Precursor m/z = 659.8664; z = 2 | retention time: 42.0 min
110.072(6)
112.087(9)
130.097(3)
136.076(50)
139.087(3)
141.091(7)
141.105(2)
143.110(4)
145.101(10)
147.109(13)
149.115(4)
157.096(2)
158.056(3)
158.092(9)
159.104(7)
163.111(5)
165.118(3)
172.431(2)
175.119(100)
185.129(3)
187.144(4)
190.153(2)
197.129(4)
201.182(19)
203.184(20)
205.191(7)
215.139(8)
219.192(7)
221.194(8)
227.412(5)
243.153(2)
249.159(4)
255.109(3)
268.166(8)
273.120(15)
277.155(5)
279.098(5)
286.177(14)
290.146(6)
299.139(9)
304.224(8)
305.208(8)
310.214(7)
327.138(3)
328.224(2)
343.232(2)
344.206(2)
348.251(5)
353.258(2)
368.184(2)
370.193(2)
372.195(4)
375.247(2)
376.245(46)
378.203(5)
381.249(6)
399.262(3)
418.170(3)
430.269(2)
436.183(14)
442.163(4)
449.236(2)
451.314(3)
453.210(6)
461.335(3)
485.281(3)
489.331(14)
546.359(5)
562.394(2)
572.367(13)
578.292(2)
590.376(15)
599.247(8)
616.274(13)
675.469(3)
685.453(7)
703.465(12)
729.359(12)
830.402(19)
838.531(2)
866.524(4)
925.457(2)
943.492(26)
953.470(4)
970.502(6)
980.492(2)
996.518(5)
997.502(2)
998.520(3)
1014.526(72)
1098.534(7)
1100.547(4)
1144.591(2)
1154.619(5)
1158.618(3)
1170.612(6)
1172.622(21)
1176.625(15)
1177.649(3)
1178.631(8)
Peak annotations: 175.119 y1 +R; 290.146 y2 +D; 453.210 y3 +Y; 616.274 y4 +Y; 729.359 y5 +L; 830.402 y6 +T; 943.492 y7 +L; 376.245 b1 +(itraq8)-A; 489.331 b2 +L; 590.376 b3 +T; 703.465 b4 +L; 866.524 b5 +Y; 158.092 y1-17; 273.120 y2-17; 436.183 y3-17; 599.247 y4-17; 572.367 b3-18; 685.453 b4-18; 348.251 a1; 461.335 a2; 562.394 a3; 675.469 a4; 838.531 a5; 187.144 int LT-28; 197.129 int LT-18; 215.139 int LT; 249.159 int LY-28; 277.155 int LY; 279.098 int YD; 310.214 int LTL-18; 328.224 int LTL; 378.203 int TLY; 442.163 int YYD; 112.087 immonium R-17; 136.076 immonium Y
Peptide: (itraq8)-ALTLYYDR [very high, 99%]
Modified residues: an iTRAQ 8-plex tag on the N-terminus | Molecular formula: C54[13C]7H95N14[15N]O17 | Calculated mass: 1317.7236 Da | Error: -4.0 ppm | Bonds covered: 7 of 7 | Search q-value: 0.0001 | Measured neutral mass: 1317.718 Da | Order taken from the database: none

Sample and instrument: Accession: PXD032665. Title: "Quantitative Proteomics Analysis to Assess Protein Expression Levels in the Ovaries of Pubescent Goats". Sample origin: Capra hircus. Conditions of this sample: strain: Anhui white goat; material: ovary; itraq mix: prepubertal and pubertal ovaries. Enzyme used for proteolysis: trypsin. Acquired on Q Exactive HF.